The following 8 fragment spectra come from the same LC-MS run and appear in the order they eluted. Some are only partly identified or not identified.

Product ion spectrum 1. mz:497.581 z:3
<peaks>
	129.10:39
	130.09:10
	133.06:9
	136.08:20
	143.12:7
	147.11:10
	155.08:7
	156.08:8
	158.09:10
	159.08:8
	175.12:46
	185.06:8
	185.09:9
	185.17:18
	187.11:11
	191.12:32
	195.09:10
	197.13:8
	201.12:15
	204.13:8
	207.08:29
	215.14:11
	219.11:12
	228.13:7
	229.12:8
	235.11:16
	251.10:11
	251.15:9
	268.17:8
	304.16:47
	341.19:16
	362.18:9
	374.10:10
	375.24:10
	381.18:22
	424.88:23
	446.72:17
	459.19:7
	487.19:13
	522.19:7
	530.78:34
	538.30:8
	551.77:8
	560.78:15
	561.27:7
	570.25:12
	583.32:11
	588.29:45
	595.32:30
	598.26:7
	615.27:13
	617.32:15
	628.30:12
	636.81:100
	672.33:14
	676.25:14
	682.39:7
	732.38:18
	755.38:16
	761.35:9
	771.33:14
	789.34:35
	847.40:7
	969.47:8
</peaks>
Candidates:
* FAPN(+0.98)QTRELEER (probable)
Marked peaks:
<peaks>
	129.10:39 <?>
	130.09:10 <?>
	133.06:9 <?>
	136.08:20 <?>
	143.12:7 <?>
	147.11:10 <?>
	155.08:7 <?>
	156.08:8 <?>
	158.09:10 <y1-NH3>
	159.08:8 <?>
	175.12:46 <y1>
	185.06:8 <?>
	185.09:9 <?>
	185.17:18 <?>
	187.11:11 <?>
	191.12:32 <a2>
	195.09:10 <?>
	197.13:8 <?>
	201.12:15 <?>
	204.13:8 <?>
	207.08:29 <?>
	215.14:11 <?>
	219.11:12 <b2>
	228.13:7 <?>
	229.12:8 <?>
	235.11:16 <?>
	251.10:11 <?>
	251.15:9 <?>
	268.17:8 <?>
	304.16:47 <y2>
	341.19:16 <?>
	362.18:9 <?>
	374.10:10 <?>
	375.24:10 <?>
	381.18:22 <?>
	424.88:23 <y10 3+>
	446.72:17 <?>
	459.19:7 <?>
	487.19:13 <?>
	522.19:7 <?>
	530.78:34 <y8 2+>
	538.30:8 <?>
	551.77:8 <?>
	560.78:15 <?>
	561.27:7 <?>
	570.25:12 <?>
	583.32:11 <?>
	588.29:45 <y9 2+>
	595.32:30 <?>
	598.26:7 <?>
	615.27:13 <?>
	617.32:15 <?>
	628.30:12 <y10-NH3 2+>
	636.81:100 <y10 2+>
	672.33:14 <y11 2+>
	676.25:14 <?>
	682.39:7 <?>
	732.38:18 <?>
	755.38:16 <?>
	761.35:9 <?>
	771.33:14 <?>
	789.34:35 <?>
	847.40:7 <?>
	969.47:8 <?>
</peaks>

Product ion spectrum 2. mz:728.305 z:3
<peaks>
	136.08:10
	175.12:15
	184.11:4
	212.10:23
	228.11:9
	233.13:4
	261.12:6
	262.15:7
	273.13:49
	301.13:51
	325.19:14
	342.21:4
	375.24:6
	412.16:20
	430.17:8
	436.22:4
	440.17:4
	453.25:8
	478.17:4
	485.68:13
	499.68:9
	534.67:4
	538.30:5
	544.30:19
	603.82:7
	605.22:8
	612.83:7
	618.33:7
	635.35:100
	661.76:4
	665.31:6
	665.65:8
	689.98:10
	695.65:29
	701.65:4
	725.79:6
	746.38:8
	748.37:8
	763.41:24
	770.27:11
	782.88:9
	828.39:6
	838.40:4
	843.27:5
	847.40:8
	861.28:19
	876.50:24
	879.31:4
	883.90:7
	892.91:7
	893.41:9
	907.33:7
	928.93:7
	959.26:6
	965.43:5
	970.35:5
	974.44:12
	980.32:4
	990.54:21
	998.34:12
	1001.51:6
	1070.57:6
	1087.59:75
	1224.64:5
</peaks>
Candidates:
* HYEC(+57.02)S(+79.97)SDHPNLQPYLSR (uncertain)
* HYEC(+57.02)SS(+79.97)DHPNLQPYLSR (uncertain)
Marked peaks for the first candidate:
<peaks>
	136.08:10 <Imm-Y>
	175.12:15 <y1>
	184.11:4 <int. PN-CO>
	212.10:23 <int. PN>
	228.11:9 <?>
	233.13:4 <int. PY-CO>
	261.12:6 <int. PY>
	262.15:7 <y2>
	273.13:49 <a2>
	301.13:51 <b2>
	325.19:14 <int. PNL>
	342.21:4 <?>
	375.24:6 <y3>
	412.16:20 <b3-H2O>
	430.17:8 <b3>
	436.22:4 <?>
	440.17:4 <?>
	453.25:8 <int. PNLQ>
	478.17:4 <?>
	485.68:13 <?>
	499.68:9 <b8-H3PO4 2+>
	534.67:4 <?>
	538.30:5 <y4>
	544.30:19 <y9 2+>
	603.82:7 <y10-H2O 2+>
	605.22:8 <b10-H3PO4 2+>
	612.83:7 <y10 2+>
	618.33:7 <y5-NH3>
	635.35:100 <y5>
	661.76:4 <b11-H3PO4 2+>
	665.31:6 <?>
	665.65:8 <?>
	689.98:10 <?>
	695.65:29 <p-H3PO4 3+>
	701.65:4 <?>
	725.79:6 <b12-H3PO4 2+>
	746.38:8 <y6-NH3>
	748.37:8 <y13-H3PO4 2+>
	763.41:24 <y6>
	770.27:11 <?>
	782.88:9 <?>
	828.39:6 <y14-H3PO4 2+>
	838.40:4 <?>
	843.27:5 <?>
	847.40:8 <?>
	861.28:19 <b7-H3PO4>
	876.50:24 <y7>
	879.31:4 <?>
	883.90:7 <?>
	892.91:7 <y15-H3PO4 2+>
	893.41:9 <y15-H3PO4 2+ iso1>
	907.33:7 <?>
	928.93:7 <?>
	959.26:6 <b7>
	965.43:5 <?>
	970.35:5 <?>
	974.44:12 <y16-H3PO4 2+>
	980.32:4 <?>
	990.54:21 <y8>
	998.34:12 <b8-H3PO4>
	1001.51:6 <?>
	1070.57:6 <y9-NH3>
	1087.59:75 <y9>
	1224.64:5 <y10>
</peaks>

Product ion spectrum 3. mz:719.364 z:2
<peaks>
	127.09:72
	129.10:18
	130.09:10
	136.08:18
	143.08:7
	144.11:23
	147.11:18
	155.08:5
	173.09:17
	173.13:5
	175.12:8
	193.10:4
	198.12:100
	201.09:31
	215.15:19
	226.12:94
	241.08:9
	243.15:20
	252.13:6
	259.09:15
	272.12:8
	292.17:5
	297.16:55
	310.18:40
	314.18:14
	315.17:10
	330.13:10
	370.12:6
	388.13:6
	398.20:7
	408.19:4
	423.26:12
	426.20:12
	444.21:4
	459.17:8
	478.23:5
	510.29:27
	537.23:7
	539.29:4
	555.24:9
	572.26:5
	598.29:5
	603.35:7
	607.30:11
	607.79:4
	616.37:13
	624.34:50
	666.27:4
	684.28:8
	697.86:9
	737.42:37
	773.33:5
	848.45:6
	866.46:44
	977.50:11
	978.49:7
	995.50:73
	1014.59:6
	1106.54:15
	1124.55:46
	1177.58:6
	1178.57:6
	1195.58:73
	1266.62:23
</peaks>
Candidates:
* K(+43.01)AAEEEINSLYK (favoured)
* (+43.01)-KAAEEEINSLYK (outside chance)
Marked peaks for the first candidate:
<peaks>
	127.09:72 <?>
	129.10:18 <y1-H2O>
	130.09:10 <y1-NH3>
	136.08:18 <Imm-Y>
	143.08:7 <int. AA>
	144.11:23 <a1>
	147.11:18 <y1>
	155.08:5 <?>
	173.09:17 <int. AE-CO>
	173.13:5 <?>
	175.12:8 <?>
	193.10:4 <?>
	198.12:100 <?>
	201.09:31 <int. AE>
	215.15:19 <a2>
	226.12:94 <b2-NH3>
	241.08:9 <int. EE-H2O>
	243.15:20 <b2>
	252.13:6 <?>
	259.09:15 <int. EE>
	272.12:8 <int. AAE>
	292.17:5 <y2-H2O>
	297.16:55 <b3-NH3>
	310.18:40 <y2>
	314.18:14 <b3>
	315.17:10 <int. INS>
	330.13:10 <int. AEE>
	370.12:6 <int. EEE-H2O>
	388.13:6 <int. EEE>
	398.20:7 <?>
	408.19:4 <?>
	423.26:12 <y3>
	426.20:12 <b4-NH3>
	444.21:4 <?>
	459.17:8 <int. AEEE>
	478.23:5 <int. NSLY>
	510.29:27 <y4>
	537.23:7 <?>
	539.29:4 <?>
	555.24:9 <b5-NH3>
	572.26:5 <?>
	598.29:5 <?>
	603.35:7 <?>
	607.30:11 <?>
	607.79:4 <?>
	616.37:13 <?>
	624.34:50 <y5>
	666.27:4 <?>
	684.28:8 <b6-NH3>
	697.86:9 <?>
	737.42:37 <y6>
	773.33:5 <?>
	848.45:6 <y7-H2O>
	866.46:44 <y7>
	977.50:11 <y8-H2O>
	978.49:7 <y8-NH3>
	995.50:73 <y8>
	1014.59:6 <?>
	1106.54:15 <y9-H2O>
	1124.55:46 <y9>
	1177.58:6 <y10-H2O>
	1178.57:6 <y10-NH3>
	1195.58:73 <y10>
	1266.62:23 <y11>
</peaks>

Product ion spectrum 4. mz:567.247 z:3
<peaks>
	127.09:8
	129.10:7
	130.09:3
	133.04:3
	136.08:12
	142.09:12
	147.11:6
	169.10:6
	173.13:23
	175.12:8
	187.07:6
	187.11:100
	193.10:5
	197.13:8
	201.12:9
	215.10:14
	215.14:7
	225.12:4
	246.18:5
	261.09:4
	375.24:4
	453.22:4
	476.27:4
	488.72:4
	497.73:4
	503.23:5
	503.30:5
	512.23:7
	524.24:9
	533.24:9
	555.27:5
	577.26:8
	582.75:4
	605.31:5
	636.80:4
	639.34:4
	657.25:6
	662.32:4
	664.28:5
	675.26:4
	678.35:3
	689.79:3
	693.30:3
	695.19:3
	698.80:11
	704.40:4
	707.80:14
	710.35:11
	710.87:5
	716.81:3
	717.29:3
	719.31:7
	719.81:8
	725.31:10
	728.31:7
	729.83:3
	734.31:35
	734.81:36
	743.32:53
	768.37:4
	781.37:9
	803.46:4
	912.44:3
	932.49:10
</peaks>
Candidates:
* DVASYHALLDREESG with a calcium ion in place of two protons (+37.947 Da); the site is not settled (uncertain)
Marked peaks:
<peaks>
	127.09:8 <?>
	129.10:7 <?>
	130.09:3 <?>
	133.04:3 <?>
	136.08:12 <Imm-Y>
	142.09:12 <?>
	147.11:6 <?>
	169.10:6 <?>
	173.13:23 <?>
	175.12:8 <?>
	187.07:6 <?>
	187.11:100 <a2>
	193.10:5 <?>
	197.13:8 <?>
	201.12:9 <?>
	215.10:14 <b2>
	215.14:7 <?>
	225.12:4 <?>
	246.18:5 <?>
	261.09:4 <?>
	375.24:4 <?>
	453.22:4 <?>
	476.27:4 <?>
	488.72:4 <?>
	497.73:4 <?>
	503.23:5 <?>
	503.30:5 <?>
	512.23:7 <?>
	524.24:9 <?>
	533.24:9 <?>
	555.27:5 <?>
	577.26:8 <y5>
	582.75:4 <y10 2+>
	605.31:5 <?>
	636.80:4 <?>
	639.34:4 <?>
	657.25:6 <?>
	662.32:4 <?>
	664.28:5 <y11 2+>
	675.26:4 <?>
	678.35:3 <?>
	689.79:3 <?>
	693.30:3 <?>
	695.19:3 <?>
	698.80:11 <y12-H2O 2+>
	704.40:4 <?>
	707.80:14 <y12 2+>
	710.35:11 <?>
	710.87:5 <?>
	716.81:3 <?>
	717.29:3 <?>
	719.31:7 <?>
	719.81:8 <?>
	725.31:10 <?>
	728.31:7 <?>
	729.83:3 <?>
	734.31:35 <y13-H2O 2+>
	734.81:36 <y13-H2O 2+ iso1>
	743.32:53 <y13 2+>
	768.37:4 <?>
	781.37:9 <?>
	803.46:4 <?>
	912.44:3 <?>
	932.49:10 <?>
</peaks>

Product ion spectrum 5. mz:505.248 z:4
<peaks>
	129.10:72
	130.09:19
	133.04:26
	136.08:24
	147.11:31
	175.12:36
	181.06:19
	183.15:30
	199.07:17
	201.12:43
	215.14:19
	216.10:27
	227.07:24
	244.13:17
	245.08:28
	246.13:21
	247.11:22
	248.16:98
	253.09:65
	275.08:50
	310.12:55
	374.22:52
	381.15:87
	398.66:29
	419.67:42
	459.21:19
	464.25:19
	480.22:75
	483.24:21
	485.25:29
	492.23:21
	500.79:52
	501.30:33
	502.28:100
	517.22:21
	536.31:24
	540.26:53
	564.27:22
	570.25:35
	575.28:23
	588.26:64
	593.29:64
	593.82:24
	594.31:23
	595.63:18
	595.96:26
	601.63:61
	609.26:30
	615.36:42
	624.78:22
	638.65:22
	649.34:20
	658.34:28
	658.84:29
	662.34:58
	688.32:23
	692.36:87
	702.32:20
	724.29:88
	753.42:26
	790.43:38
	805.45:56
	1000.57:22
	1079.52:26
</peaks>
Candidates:
* SQLEEGREVLSHLQAQR, carrying a calcium ion in place of two protons (+37.947 Da) at an undetermined site (uncertain)
Marked peaks:
<peaks>
	129.10:72 <?>
	130.09:19 <?>
	133.04:26 <?>
	136.08:24 <?>
	147.11:31 <?>
	175.12:36 <y1>
	181.06:19 <?>
	183.15:30 <?>
	199.07:17 <b2-NH3>
	201.12:43 <?>
	215.14:19 <?>
	216.10:27 <b2>
	227.07:24 <?>
	244.13:17 <?>
	245.08:28 <?>
	246.13:21 <?>
	247.11:22 <?>
	248.16:98 <?>
	253.09:65 <?>
	275.08:50 <?>
	310.12:55 <?>
	374.22:52 <y3>
	381.15:87 <?>
	398.66:29 <?>
	419.67:42 <b7 2+>
	459.21:19 <?>
	464.25:19 <?>
	480.22:75 <?>
	483.24:21 <?>
	485.25:29 <y4-NH3>
	492.23:21 <?>
	500.79:52 <?>
	501.30:33 <?>
	502.28:100 <y4>
	517.22:21 <?>
	536.31:24 <?>
	540.26:53 <?>
	564.27:22 <?>
	570.25:35 <?>
	575.28:23 <?>
	588.26:64 <?>
	593.29:64 <?>
	593.82:24 <?>
	594.31:23 <?>
	595.63:18 <?>
	595.96:26 <?>
	601.63:61 <y15 3+>
	609.26:30 <?>
	615.36:42 <y5>
	624.78:22 <b11-H2O 2+>
	638.65:22 <?>
	649.34:20 <?>
	658.34:28 <?>
	658.84:29 <?>
	662.34:58 <?>
	688.32:23 <?>
	692.36:87 <?>
	702.32:20 <b12 2+>
	724.29:88 <?>
	753.42:26 <?>
	790.43:38 <?>
	805.45:56 <?>
	1000.57:22 <?>
	1079.52:26 <?>
</peaks>

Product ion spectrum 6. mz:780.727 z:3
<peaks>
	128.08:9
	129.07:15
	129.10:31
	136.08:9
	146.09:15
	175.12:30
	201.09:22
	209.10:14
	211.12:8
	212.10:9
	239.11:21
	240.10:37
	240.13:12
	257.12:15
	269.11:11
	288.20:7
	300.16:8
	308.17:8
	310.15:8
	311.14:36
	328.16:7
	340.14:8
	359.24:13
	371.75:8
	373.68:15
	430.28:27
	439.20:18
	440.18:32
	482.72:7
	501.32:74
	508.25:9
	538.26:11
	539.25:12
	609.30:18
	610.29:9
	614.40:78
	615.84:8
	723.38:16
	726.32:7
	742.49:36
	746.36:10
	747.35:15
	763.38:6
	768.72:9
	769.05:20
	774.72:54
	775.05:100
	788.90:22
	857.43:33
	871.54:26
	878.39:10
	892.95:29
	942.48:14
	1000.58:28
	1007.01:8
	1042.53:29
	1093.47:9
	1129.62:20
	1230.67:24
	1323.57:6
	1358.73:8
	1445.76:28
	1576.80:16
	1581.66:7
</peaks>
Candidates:
* QQAEVAHMSQTQ(+0.98)EEKLAAALR (secure)
Marked peaks:
<peaks>
	128.08:9 <?>
	129.07:15 <?>
	129.10:31 <?>
	136.08:9 <?>
	146.09:15 <?>
	175.12:30 <y1>
	201.09:22 <int. AE>
	209.10:14 <int. AH>
	211.12:8 <?>
	212.10:9 <?>
	239.11:21 <b2-H2O>
	240.10:37 <b2-NH3>
	240.13:12 <?>
	257.12:15 <b2>
	269.11:11 <int. HM>
	288.20:7 <y2>
	300.16:8 <int. AEV>
	308.17:8 <int. VAH>
	310.15:8 <b3-H2O>
	311.14:36 <b3-NH3>
	328.16:7 <b3>
	340.14:8 <int. AHM>
	359.24:13 <y3>
	371.75:8 <y7 2+>
	373.68:15 <b7-H2O 2+>
	430.28:27 <y4>
	439.20:18 <b4-H2O>
	440.18:32 <b4-NH3>
	482.72:7 <b9-H2O 2+>
	501.32:74 <y5>
	508.25:9 <?>
	538.26:11 <?>
	539.25:12 <b5-NH3>
	609.30:18 <b6-H2O>
	610.29:9 <?>
	614.40:78 <y6>
	615.84:8 <y11 2+>
	723.38:16 <y13 2+>
	726.32:7 <b13-H2O 2+>
	742.49:36 <y7>
	746.36:10 <b7-H2O>
	747.35:15 <b7-NH3>
	763.38:6 <?>
	768.72:9 <?>
	769.05:20 <?>
	774.72:54 <p-H2O 3+>
	775.05:100 <p-NH3 3+>
	788.90:22 <y14 2+>
	857.43:33 <y15 2+>
	871.54:26 <y8>
	878.39:10 <b8-NH3>
	892.95:29 <y16 2+>
	942.48:14 <y17 2+>
	1000.58:28 <y9>
	1007.01:8 <y18 2+>
	1042.53:29 <y19 2+>
	1093.47:9 <b10-NH3>
	1129.62:20 <y10>
	1230.67:24 <y11>
	1323.57:6 <b12-NH3>
	1358.73:8 <y12>
	1445.76:28 <y13>
	1576.80:16 <y14>
	1581.66:7 <b14-NH3>
</peaks>

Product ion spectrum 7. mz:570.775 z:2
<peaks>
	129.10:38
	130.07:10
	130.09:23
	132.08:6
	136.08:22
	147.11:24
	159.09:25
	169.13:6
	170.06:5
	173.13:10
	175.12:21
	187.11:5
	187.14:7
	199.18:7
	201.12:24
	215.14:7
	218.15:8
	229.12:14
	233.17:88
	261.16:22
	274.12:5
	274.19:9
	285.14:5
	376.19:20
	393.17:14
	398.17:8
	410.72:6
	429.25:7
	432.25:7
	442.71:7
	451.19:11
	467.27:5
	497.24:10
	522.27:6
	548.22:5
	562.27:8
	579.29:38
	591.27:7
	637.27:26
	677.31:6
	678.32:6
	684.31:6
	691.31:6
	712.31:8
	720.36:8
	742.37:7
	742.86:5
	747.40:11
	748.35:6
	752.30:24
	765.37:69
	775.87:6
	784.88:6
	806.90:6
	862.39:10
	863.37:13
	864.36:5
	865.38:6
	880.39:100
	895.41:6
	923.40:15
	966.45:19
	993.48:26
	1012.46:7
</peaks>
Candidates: unassigned

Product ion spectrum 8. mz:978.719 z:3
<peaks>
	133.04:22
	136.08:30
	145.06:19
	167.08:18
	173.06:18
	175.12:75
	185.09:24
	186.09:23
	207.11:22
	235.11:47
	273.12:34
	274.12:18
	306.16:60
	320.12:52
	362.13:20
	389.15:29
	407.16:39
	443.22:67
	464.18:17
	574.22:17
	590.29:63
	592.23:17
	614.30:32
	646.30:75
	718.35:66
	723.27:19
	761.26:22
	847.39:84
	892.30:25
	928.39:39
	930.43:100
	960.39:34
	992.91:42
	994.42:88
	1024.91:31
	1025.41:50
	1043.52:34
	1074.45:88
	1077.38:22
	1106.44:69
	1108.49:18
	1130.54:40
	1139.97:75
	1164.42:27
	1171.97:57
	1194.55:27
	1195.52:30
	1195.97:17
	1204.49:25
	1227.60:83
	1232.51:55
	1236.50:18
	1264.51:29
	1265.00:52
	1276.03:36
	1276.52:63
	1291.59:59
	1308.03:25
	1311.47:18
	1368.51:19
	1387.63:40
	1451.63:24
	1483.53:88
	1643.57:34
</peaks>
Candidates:
* GDFSGQMYETTEDC(+57.02)PSIM(+15.99)EQFHMR with a sodium ion in place of a proton (+21.982 Da) (unlocalised) (probable)
Marked peaks:
<peaks>
	133.04:22 <Imm-C(cam)>
	136.08:30 <Imm-Y>
	145.06:19 <a2>
	167.08:18 <int. PS-H2O>
	173.06:18 <b2>
	175.12:75 <y1>
	185.09:24 <int. PS>
	186.09:23 <int. GQ>
	207.11:22 <int. FS-CO>
	235.11:47 <int. FS>
	273.12:34 <int. SGQ>
	274.12:18 <?>
	306.16:60 <y2>
	320.12:52 <b3>
	362.13:20 <?>
	389.15:29 <b4-H2O>
	407.16:39 <b4>
	443.22:67 <y3>
	464.18:17 <b5>
	574.22:17 <b6-H2O>
	590.29:63 <y4>
	592.23:17 <?>
	614.30:32 <y10-CH4SO 2+>
	646.30:75 <y10 2+>
	718.35:66 <y5>
	723.27:19 <b7>
	761.26:22 <?>
	847.39:84 <y6>
	892.30:25 <?>
	928.39:39 <?>
	930.43:100 <y7-CH4SO>
	960.39:34 <?>
	992.91:42 <y16-CH4SO 2+>
	994.42:88 <y7>
	1024.91:31 <y16 2+>
	1025.41:50 <y16 2+ iso1>
	1043.52:34 <?>
	1074.45:88 <y17-CH4SO 2+>
	1077.38:22 <?>
	1106.44:69 <y17 2+>
	1108.49:18 <?>
	1130.54:40 <y9-CH4SO>
	1139.97:75 <y18-CH4SO 2+>
	1164.42:27 <?>
	1171.97:57 <y18 2+>
	1194.55:27 <y9>
	1195.52:30 <?>
	1195.97:17 <?>
	1204.49:25 <?>
	1227.60:83 <y10-CH4SO>
	1232.51:55 <y20-CH4SO 2+>
	1236.50:18 <?>
	1264.51:29 <y20 2+>
	1265.00:52 <?>
	1276.03:36 <y21-CH4SO 2+>
	1276.52:63 <y21-CH4SO 2+ iso1>
	1291.59:59 <y10>
	1308.03:25 <y21 2+>
	1311.47:18 <?>
	1368.51:19 <b12>
	1387.63:40 <y11-CH4SO>
	1451.63:24 <y11>
	1483.53:88 <b13>
	1643.57:34 <b14>
</peaks>

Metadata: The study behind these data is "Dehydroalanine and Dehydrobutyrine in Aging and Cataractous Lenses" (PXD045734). The sample originates from Homo sapiens. Conditions of this sample: material: lens fiber cells; extract: urea-soluble fraction. Digest: trypsin. Tandem mass spectra were obtained on Q Exactive by means of HCD fragmentation.